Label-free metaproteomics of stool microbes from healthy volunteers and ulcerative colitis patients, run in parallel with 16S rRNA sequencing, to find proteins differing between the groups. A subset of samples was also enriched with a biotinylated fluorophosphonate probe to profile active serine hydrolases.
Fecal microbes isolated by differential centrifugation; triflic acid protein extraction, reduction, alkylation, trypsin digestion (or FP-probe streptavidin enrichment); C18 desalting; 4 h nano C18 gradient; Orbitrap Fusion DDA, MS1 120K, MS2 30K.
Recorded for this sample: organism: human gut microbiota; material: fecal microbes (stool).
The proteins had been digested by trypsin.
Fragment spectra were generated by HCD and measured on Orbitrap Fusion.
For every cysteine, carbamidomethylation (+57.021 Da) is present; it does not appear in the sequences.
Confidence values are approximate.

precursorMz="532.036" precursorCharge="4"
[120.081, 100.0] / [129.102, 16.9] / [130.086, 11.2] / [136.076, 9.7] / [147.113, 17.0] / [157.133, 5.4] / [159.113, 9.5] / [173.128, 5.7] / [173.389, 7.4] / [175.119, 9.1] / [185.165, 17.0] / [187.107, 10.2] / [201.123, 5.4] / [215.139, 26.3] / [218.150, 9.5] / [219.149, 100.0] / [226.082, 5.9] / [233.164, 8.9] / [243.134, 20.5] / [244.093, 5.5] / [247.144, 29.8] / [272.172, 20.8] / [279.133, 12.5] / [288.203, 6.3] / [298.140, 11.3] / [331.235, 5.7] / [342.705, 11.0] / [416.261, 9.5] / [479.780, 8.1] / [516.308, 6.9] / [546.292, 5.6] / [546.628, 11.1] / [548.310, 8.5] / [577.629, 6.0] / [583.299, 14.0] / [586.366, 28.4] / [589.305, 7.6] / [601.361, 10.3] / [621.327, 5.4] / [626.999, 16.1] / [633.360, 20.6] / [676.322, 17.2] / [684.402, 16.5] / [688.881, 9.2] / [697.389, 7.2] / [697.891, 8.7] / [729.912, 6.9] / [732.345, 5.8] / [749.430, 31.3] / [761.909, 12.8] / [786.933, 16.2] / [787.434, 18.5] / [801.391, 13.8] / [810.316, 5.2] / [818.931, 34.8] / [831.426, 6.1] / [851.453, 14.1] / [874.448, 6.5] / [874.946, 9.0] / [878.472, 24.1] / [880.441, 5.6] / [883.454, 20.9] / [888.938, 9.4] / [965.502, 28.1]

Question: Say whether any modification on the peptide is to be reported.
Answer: Reportable modification: yes; oxidation on M11.

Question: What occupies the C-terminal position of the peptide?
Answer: Lysine, i.e. K.

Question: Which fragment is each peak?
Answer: immonium F at 120.081, a2 at 219.149, y15^2 at 818.931, b2 at 247.144, internal IE-CO at 215.139, y16^2 at 883.454, y12^2 at 633.360, internal IE at 243.134, y15-CH4SO^2 isotope at 787.434, y1 at 147.113, y1-H2O at 129.102, y15-CH4SO^2 at 786.933, y17^3 at 626.999, y16-CH4SO^2 at 851.453, y14^2 at 761.909, y1-NH3 at 130.086, y12-CH4SO^2 at 601.361, y2 at 218.150, b16-H2O^2 at 888.938, y13-NH3^2 at 688.881, y16-NH3^2 at 874.946, y13^2 isotope at 697.891, y10^2 at 548.310, y9^2 at 479.780, y16^3 at 589.305, y13^2 at 697.389, y14-CH4SO^2 at 729.912, y10-CH4SO^2 at 516.308, y16-H2O^2 at 874.448, internal EN-H2O at 226.082, y3 at 331.235, y15^3 at 546.292, internal EN at 244.093, y2-NH3 at 201.123

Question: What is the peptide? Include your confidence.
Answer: FVIENEQGLHM(ox)RPAGVLAK
Confidence: confident